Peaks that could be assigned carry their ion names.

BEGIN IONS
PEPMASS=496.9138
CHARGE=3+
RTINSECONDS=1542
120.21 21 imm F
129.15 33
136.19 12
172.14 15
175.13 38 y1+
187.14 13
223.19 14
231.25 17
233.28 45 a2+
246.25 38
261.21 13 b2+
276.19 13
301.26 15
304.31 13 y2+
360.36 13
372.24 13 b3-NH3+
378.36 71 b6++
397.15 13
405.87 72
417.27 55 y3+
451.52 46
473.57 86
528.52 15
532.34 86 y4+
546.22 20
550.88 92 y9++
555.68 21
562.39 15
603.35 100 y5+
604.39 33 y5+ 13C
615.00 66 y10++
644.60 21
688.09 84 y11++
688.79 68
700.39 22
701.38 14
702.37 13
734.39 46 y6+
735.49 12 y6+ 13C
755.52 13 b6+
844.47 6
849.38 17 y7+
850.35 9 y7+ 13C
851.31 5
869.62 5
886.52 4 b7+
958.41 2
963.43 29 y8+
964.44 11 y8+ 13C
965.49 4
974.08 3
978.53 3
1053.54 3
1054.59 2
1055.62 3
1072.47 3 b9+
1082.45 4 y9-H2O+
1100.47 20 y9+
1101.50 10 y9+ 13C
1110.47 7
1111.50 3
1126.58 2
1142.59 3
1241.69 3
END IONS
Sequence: LFKHNDMADLER
Confidence in the match: near certain
Chemical formula: C64H101N19O20S | Theoretical neutral mass: 1487.7191 Da | Precursor mass error: +0.3 ppm | Cleavages seen: 11 of 11 | Protein match: Serine palmitoyltransferase 1 (SPTLC1, O15269) | Organism: Homo sapiens | Neutral mass: 1487.720 Da

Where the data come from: Origin (species): Homo sapiens. Experimental condition: strain: MDA-MB-231; material: cell lysate; treatment: plated on fibrillar type I collagen; time: 90 min on collagen; extract: anti-GFP immunoprecipitation (GFP-Trap), on-bead digest. Proteolysis: trypsin. Spectra from Orbitrap Fusion, fragmentation method HCD. MS2 resolution: low (0.5 m/z tolerance).